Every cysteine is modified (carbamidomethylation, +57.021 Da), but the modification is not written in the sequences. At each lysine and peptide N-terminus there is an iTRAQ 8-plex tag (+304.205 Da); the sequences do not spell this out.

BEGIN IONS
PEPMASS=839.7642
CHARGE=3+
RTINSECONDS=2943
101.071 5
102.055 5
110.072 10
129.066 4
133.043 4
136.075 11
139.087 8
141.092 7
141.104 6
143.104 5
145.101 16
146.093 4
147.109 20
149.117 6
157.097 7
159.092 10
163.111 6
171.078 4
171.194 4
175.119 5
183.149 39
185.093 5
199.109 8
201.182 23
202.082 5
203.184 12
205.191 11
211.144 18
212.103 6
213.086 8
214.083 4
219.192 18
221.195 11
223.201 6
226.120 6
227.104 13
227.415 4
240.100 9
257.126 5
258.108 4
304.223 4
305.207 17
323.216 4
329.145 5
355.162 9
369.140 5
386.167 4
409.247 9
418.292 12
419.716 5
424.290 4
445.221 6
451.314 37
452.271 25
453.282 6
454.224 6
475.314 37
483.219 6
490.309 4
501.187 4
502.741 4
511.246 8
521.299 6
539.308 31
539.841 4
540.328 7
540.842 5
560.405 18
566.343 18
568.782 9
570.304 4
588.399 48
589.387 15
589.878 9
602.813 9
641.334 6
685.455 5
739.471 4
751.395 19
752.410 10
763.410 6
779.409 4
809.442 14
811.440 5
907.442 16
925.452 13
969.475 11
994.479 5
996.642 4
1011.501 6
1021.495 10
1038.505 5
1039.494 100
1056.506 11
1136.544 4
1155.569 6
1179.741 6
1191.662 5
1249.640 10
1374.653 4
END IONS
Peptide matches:
* FSPN(deam)SSNPIIVSCGWDK, 98%
Formula: C98[13C]14H173N27[15N]2O34S
Theoretical neutral mass: 2516.2831 Da
Precursor mass error: -4.9 ppm
Residues whose order the peaks leave open: P3-N4
Labelled peaks: {"y1": 451.314, "y2": 566.343, "y3": 752.410, "y4": 809.442, "y5": 969.475, "y6": 1056.506, "y7": 1155.569, "b1": 452.271, "b2": 539.308, "b4": 751.395, "b6": 925.452, "b7": 1039.494, "b8": 1136.544, "b9": 1249.640, "y6-H2O": 1038.505, "b2-H2O": 521.299, "b6-H2O": 907.442, "b7-H2O": 1021.495, "a1": 424.290, "a7": 1011.501, "internal SSNP": 386.167, "internal PN(deam)SSN": 501.187, "imm. C(cam)": 133.043, "imm. W": 159.092}

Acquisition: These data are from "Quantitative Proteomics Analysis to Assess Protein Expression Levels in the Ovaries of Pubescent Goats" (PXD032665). Origin (species): Capra hircus. Sample details: strain: Anhui white goat; material: ovary; itraq mix: prepubertal and pubertal ovaries. The digestion used trypsin. Measured on Q Exactive HF.